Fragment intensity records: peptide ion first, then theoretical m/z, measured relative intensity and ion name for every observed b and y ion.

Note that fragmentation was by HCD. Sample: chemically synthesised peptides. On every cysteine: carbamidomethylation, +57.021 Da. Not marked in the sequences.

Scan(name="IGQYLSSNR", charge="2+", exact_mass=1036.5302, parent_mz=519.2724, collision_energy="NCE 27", mz=[171.113, 175.119, 232.117, 288.659, 289.162, 299.171, 370.190, 376.194, 434.220, 462.235, 462.730, 463.226, 575.319, 576.310, 662.351, 739.373, 863.426, 867.432, 924.453], int=[14, 3, 1, 4, 4, 53, 2, 20, 23, 21, 4, 100, 8, 80, 1, 89, 1, 11, 56], annotation=["b2", "y1", "y4 2+", "y5 2+", "y2", "b3", "y6 2+", "y3", "y7 2+", "b4", "y8 2+", "y4", "b5", "y5", "b6", "y6", "b8", "y7", "y8"])

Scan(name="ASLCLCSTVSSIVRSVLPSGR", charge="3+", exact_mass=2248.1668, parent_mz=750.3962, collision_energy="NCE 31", mz=[159.076, 175.119, 272.160, 358.208, 416.225, 432.191, 436.259, 485.793, 529.309, 585.851, 629.367, 678.902, 729.425, 772.941, 852.957, 909.499, 917.482, 989.514, 1046.056, 1089.572], int=[2, 2, 2, 1, 3, 9, 2, 3, 2, 3, 14, 9, 14, 42, 100, 55, 11, 42, 4, 2], annotation=["b2", "y1", "b3", "y7 2+", "y4", "b4", "y8 2+", "y9 2+", "y5", "y11 2+", "y12 2+", "y13 2+", "y14 2+", "y15 2+", "y16 2+", "y17 2+", "b17 2+", "y18 2+", "y19 2+", "y20 2+"])

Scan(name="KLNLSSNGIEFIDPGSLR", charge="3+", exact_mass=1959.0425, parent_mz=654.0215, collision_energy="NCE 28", mz=[175.119, 265.158, 322.672, 379.214, 407.725, 432.257, 469.313, 528.788, 529.309, 602.322, 644.336, 757.420, 802.918, 814.442, 859.939, 893.473, 904.489, 927.526, 1033.531, 1056.568, 1203.637], int=[6, 14, 2, 3, 7, 7, 2, 7, 100, 3, 39, 18, 2, 25, 3, 3, 17, 15, 21, 29, 12], annotation=["y1", "y5 2+", "y6 2+", "y7 2+", "b8 2+", "y4", "b4", "b10 2+", "y5", "y11 2+", "y6", "y7", "y15 2+", "b8", "y16 2+", "b17 2+", "y8", "b9", "y9", "b10", "y11"])

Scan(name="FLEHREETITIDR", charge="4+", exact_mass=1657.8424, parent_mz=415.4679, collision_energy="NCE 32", mz=[175.119, 252.642, 261.160, 290.146, 403.230, 406.706, 471.227, 504.278, 521.751, 578.293, 617.362, 683.362, 847.452, 941.448, 1042.495], int=[92, 8, 17, 87, 100, 7, 49, 90, 62, 2, 2, 2, 3, 11, 14], annotation=["y1", "y4 2+", "b2", "y2", "y3", "b6 2+", "b7 2+", "y4", "b8 2+", "b9 2+", "y5", "b5", "y7", "b7", "b8"])

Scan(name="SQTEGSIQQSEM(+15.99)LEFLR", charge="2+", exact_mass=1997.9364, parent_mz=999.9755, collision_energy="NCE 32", mz=[175.119, 216.098, 288.203, 317.146, 435.271, 446.188, 503.210, 564.314, 590.242, 677.398, 703.326, 824.433, 953.476, 959.443, 1040.508, 1168.567, 1296.625, 1409.709, 1496.741, 1553.763, 1682.805, 1783.853], int=[38, 100, 24, 35, 63, 10, 4, 39, 11, 30, 3, 22, 21, 3, 73, 66, 98, 32, 18, 40, 12, 9], annotation=["y1", "b2", "y2", "b3", "y3", "b4", "b5", "y4", "b6", "y5", "b7", "y6", "y7", "b9", "y8", "y9", "y10", "y11", "y12", "y13", "y14", "y15"])

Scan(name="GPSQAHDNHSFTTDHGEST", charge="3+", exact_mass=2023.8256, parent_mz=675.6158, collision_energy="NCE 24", mz=[120.066, 155.081, 207.098, 242.114, 336.140, 370.172, 393.162, 441.209, 472.702, 516.218, 530.221, 541.225, 578.268, 589.752, 609.755, 640.276, 645.247, 666.776, 690.800, 693.295, 724.290, 746.295, 748.313, 792.819, 807.338, 816.843, 828.338, 845.354, 847.343, 892.367, 909.875, 935.883, 944.397, 953.391, 994.411, 1081.443], int=[15, 27, 31, 17, 3, 12, 6, 11, 70, 100, 17, 4, 11, 34, 13, 14, 10, 52, 4, 43, 22, 14, 24, 54, 10, 28, 50, 18, 37, 21, 36, 61, 15, 14, 45, 36], annotation=["y1", "b2", "y2", "b3", "y3", "b4", "y4", "b5", "b9 2+", "b10 2+", "y5", "y10 2+", "b6", "b11 2+", "y11 2+", "b12 2+", "y6", "y12 2+", "b13 2+", "b7", "y13 2+", "y7", "b14 2+", "y14 2+", "b8", "b15 2+", "y15 2+", "b16 2+", "y8", "y16 2+", "b17 2+", "y17 2+", "b9", "b18 2+", "y9", "y10"])